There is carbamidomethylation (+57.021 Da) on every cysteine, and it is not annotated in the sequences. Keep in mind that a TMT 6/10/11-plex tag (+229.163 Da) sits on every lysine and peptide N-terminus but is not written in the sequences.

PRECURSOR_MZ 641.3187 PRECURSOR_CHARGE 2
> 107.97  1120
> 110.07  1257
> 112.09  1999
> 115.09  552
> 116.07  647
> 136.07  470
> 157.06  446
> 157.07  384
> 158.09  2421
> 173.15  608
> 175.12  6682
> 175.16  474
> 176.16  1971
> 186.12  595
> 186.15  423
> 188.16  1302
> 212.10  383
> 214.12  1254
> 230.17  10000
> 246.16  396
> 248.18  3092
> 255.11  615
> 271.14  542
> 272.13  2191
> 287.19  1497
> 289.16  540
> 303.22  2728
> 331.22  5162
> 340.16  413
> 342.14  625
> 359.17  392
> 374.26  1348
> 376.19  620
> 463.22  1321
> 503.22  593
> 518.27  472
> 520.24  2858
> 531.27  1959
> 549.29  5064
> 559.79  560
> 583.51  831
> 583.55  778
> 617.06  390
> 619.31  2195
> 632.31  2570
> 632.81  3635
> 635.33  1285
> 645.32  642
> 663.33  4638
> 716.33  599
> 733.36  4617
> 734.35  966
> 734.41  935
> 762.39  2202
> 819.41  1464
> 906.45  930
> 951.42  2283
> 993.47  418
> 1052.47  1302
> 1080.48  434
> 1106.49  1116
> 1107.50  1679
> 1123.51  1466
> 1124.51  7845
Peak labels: 175.12 = y1 +R, 289.16 = y2 +N, 376.19 = y3 +S, 463.22 = y4 +S, 520.24 = y5 +G, 619.31 = y6 +V, 733.36 = y7 +N, 951.42 = y8 +W[+31.9898], 331.22 = b1 +T, 549.29 = b2 +W[+31.9898], 663.33 = b3 +N, 762.39 = b4 +V, 819.41 = b5 +G, 906.45 = b6 +S, 993.47 = b7 +S, 158.09 = y1-NH3, 272.13 = y2-NH3, 359.17 = y3-NH3, 503.22 = y5-NH3, 716.33 = y7-NH3, 531.27 = b2-H2O, 645.32 = b3-H2O, 303.22 = a1, 635.33 = a3, 632.31 = precursor-H2O++, 632.81 = precursor-NH3++, 186.12 = internal-NV-CO, 214.12 = internal-NV, 271.14 = internal-NVG, 112.09 = immonium R-NH3, 230.17 = cleaved tag
Best candidate: TW[+31.9898]NVGSSNR - fairly confident, 90%
Calculated monoisotopic mass: 1280.6312 Da
Error: -6.5 ppm
Bonds covered: 8 of 8
Organism: Mus musculus

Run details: Source organism: Mus musculus. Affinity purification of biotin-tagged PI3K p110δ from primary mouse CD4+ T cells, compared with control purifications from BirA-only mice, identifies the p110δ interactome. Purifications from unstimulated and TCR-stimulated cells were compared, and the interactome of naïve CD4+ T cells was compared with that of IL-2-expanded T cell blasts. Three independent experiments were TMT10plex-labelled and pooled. Conditions of this sample: material: CD4+ T cell blasts; extract: streptavidin affinity purification; mixed: p110δ-AviTag vs control pull-down, unstimulated vs TCR-stimulated. The peptides come from proteins digested with trypsin. Precursors were fragmented using HCD; instrument: Q Exactive Plus.